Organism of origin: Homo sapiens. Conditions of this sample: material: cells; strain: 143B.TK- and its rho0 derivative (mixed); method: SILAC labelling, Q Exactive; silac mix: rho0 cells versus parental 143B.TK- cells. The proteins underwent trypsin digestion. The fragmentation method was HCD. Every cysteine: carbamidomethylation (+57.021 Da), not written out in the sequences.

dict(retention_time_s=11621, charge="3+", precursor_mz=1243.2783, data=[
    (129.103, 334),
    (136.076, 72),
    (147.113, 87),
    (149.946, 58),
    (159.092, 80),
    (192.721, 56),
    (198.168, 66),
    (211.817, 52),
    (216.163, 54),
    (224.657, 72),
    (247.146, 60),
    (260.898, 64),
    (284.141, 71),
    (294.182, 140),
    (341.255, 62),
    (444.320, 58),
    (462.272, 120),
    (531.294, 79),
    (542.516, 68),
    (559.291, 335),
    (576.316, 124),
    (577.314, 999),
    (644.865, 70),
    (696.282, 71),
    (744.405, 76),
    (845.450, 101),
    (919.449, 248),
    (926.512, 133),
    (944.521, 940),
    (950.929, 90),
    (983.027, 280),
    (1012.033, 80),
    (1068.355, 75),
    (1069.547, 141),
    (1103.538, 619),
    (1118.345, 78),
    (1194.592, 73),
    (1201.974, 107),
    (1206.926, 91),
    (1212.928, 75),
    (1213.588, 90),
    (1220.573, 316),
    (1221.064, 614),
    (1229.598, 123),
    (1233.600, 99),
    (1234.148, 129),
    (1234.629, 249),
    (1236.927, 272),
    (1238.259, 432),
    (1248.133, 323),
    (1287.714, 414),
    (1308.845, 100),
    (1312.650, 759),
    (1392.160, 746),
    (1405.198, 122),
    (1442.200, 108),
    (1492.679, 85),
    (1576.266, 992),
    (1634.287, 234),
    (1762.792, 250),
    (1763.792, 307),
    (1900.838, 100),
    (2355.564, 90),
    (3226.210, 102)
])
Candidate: KIGYNPATVPFVPISGWHGDNMLEPSPNMPWFK with an M+1 precursor (0.90)
Modifications: none; Backbone bonds with an ion: 13 of 32; From protein: Elongation factor 1-alpha 2 (EEF1A2, Q05639); Protein's organism: Homo sapiens; Precursor neutral mass: 3726.813 Da (M+1 peak); Order not fixed by the main ion series: K1-Y4, P6-A7, P10-V12, P13-H18, G19-L23, P25-S26, P27-M29, P30-W31
Peak identities:
y1-H2O: 129.103
immonium Y: 136.076
y1: 147.113
immonium W: 159.092
int. FV: 247.146
int. PW: 284.141
y2: 294.182
b4: 462.272
b5-NH3: 559.291
b5: 576.316
y4: 577.314
b7: 744.405
b8: 845.450
y7: 919.449
b9-H2O: 926.512
b9: 944.521
b18^2+: 983.027
y9: 1103.538
y21^2+: 1220.573
b23^2+: 1248.133
b12: 1287.714
b24^2+: 1312.650
y24^2+: 1392.160
y28^2+: 1576.266
y15: 1762.792
y15 isotope: 1763.792